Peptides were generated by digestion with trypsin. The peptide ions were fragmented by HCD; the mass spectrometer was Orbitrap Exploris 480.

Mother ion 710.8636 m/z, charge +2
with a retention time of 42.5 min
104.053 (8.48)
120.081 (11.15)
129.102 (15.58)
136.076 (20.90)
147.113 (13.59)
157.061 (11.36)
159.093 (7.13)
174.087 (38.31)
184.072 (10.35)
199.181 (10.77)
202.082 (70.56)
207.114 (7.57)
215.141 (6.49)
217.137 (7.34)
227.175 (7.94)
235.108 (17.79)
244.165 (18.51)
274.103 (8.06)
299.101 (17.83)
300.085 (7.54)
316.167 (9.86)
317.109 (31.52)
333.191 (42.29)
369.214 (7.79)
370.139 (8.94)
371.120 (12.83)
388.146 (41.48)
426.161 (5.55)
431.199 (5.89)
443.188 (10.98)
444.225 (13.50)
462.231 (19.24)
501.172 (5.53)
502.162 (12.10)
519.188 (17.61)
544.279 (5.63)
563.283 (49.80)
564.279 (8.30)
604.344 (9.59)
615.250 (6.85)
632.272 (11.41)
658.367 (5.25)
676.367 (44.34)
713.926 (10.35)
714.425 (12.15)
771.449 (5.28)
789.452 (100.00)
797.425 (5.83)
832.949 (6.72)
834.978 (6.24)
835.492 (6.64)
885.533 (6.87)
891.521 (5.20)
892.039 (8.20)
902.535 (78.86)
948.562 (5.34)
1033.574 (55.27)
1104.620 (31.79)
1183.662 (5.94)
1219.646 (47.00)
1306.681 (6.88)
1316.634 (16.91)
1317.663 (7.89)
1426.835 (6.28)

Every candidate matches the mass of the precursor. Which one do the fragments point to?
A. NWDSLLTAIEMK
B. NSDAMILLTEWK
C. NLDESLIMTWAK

Option B, NSDAMILLTEWK. b and y ions matched in the spectrum: 2 for A, 16 for B and 2 for C.

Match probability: 0.99
Peak identities:
imm. M 104.053
y1-18 129.102
y1 147.113
imm. W 159.093
a2 174.087
b2-18 184.072
internal-IL-28 199.181
b2 202.082
internal-LT 215.141
internal-IL 227.175
internal-SDA 274.103
b3-18 299.101
b3-17 300.085
y2-17 316.167
b3 317.109
y2 333.191
b4-18 370.139
b4-17 371.120
b4 388.146
internal-DAMI 431.199
y3-18 444.225
y3 462.231
b5-18 501.172
b5-17 502.162
b5 519.188
y4 563.283
b6-17 615.250
b6 632.272
y5 676.367
y6 789.452
y7 902.535
y8 1033.574
y9 1104.620
y10 1219.646
y11 1306.681